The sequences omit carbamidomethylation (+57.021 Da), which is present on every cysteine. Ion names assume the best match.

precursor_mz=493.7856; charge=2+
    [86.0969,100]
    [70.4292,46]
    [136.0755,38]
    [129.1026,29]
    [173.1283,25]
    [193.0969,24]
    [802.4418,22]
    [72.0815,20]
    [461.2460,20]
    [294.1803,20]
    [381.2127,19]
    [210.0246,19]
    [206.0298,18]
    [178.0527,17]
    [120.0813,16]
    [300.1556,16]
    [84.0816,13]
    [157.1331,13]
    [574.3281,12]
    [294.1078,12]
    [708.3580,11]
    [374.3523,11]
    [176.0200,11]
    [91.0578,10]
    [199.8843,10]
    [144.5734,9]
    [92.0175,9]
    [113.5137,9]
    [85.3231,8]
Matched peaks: 461.2460 y4, 574.3281 y5 +I, 802.4418 y7 +DI, 300.1556 b3 +ALD, 157.1331 a2, 86.0969 Imm-L/I
Candidate: ALDIISAQR
Assignment confidence: confident
Close rivals: nothing close
Mods: none | Formula: C42H75N13O14 | Monoisotopic mass: 985.5556 Da | Mass error: +1.0 ppm | Backbone bonds with an ion: 4 of 8 | Protein's organism: Flavobacterium johnsoniae | Order taken from the database: A1-L2, S6-R9

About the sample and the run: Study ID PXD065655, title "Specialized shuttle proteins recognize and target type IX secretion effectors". Taxon: Flavobacterium johnsoniae. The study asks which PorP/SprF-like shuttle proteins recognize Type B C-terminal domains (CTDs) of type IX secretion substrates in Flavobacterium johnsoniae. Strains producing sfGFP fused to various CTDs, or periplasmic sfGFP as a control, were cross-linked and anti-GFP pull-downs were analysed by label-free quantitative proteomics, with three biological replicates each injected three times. Protein digestion was performed with trypsin. Instrument for these spectra: Q Exactive Plus. Peaks come from MaxQuant's processed lists, in which most multiply charged fragments are given as 1+.